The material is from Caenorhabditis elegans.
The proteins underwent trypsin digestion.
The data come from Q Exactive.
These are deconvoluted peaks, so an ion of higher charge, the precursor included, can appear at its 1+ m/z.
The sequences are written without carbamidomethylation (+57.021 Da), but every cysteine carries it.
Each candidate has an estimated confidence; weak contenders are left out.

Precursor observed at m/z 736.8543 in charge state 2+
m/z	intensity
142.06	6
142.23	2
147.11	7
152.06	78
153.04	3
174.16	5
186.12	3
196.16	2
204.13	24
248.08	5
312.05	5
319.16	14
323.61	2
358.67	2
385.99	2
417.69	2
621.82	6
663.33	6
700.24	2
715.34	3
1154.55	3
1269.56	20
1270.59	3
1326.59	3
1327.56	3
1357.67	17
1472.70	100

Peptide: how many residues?
A total of 13 residues.

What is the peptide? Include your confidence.
- DDRYFLSGSLDGK | 0.99

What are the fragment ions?
y_1 (147.11), y_2-H2O (186.12), y_2 (204.13), y_3 (319.16), y_11²⁺ (621.82), y_7 (663.33), b_10 (1154.55), b_11 (1269.56), b_12 (1326.59), y_12 (1357.67), precursor (1472.70)

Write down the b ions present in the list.
b10, b11 and b12.